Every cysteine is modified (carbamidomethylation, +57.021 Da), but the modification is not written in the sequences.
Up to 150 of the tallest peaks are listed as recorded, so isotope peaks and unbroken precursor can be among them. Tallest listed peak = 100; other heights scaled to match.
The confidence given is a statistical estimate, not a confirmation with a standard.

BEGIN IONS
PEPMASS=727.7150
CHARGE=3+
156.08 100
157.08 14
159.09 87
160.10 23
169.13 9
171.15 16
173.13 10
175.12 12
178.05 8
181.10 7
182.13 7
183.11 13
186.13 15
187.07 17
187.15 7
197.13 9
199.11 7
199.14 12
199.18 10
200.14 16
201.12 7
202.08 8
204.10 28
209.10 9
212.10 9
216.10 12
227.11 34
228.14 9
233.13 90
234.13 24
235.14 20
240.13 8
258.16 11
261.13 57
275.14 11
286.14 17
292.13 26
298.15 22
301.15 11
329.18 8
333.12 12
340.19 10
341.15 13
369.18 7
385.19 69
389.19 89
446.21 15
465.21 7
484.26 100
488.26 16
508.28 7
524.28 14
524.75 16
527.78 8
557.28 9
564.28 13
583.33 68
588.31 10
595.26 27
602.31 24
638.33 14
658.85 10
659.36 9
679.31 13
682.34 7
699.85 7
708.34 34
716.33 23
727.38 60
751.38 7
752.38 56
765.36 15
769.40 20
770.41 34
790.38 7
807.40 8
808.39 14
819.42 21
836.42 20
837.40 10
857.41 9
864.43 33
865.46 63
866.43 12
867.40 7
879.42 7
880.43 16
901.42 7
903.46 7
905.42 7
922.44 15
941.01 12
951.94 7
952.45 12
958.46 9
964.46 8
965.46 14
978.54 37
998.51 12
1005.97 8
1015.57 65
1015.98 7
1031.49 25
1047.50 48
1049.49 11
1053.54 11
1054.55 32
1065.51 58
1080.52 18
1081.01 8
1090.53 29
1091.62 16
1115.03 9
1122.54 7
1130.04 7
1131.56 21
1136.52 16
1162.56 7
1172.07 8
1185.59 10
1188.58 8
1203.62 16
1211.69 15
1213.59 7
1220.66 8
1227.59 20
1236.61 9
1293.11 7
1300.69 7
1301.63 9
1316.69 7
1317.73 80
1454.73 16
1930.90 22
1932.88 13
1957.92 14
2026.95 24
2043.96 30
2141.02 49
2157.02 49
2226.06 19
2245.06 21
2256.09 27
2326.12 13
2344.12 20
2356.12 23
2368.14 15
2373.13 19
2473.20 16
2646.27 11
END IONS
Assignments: y1 +R = 175.12, y5 = 638.33, y6 +N = 752.38, y7 +L = 865.46, y8 +I = 978.54, y9 +I = 1091.62, y10 +E = 1220.66, y11 +P = 1317.73, y11(2+) = 659.36, y16(2+) = 941.01, y17(2+) +D = 998.51, b2 +GK = 186.13, b3 +D = 301.15, b7 = 765.36, b8 +V = 864.43, b10 +PE = 1090.53, b11 +I = 1203.62, b11(2+) = 602.31, b12 +I = 1316.69, b12(2+) = 658.85, y2-H2O = 258.16, y11-NH3 = 1300.69, b11-H2O = 1185.59
Peptide call: GKDPTEHVPEIILNNFTTR (0.99)
Chemical formula: C96H153N27O31
Monoisotopic mass: 2180.1226 Da
Precursor error: +0.3 ppm
Matched intensity: 17%
Cleavages seen: 11 of 18
Source protein: Ribosome production factor 1 (Rpf1, Q7TND5)
Location: 236-254
Protein's organism: Mus musculus
Precursor neutral mass: 2180.123 Da

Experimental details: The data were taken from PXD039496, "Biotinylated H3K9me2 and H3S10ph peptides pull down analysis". This sample is of Mus musculus origin. Mouse spermatogonial stem cells were differentiated in vitro for 48 h by co-culture with testicular somatic cells, and lysates were used for pull-down with biotinylated histone H3 peptides. Unmodified H3, H3K9me2 and H3S10ph peptide baits (three replicates each) were compared to identify modification-specific binding proteins. The sample: strain: EGFP-SSC cell line; material: spermatogonial stem cell lysate; treatment: H3S10ph peptide bait; time: 48 h differentiation co-culture; extract: biotin-streptavidin peptide pull-down, on-bead digest. Protease used: trypsin. Analysis was carried out on Orbitrap Fusion Lumos. These are deconvoluted peaks, so an ion of higher charge, the precursor included, can appear at its 1+ m/z.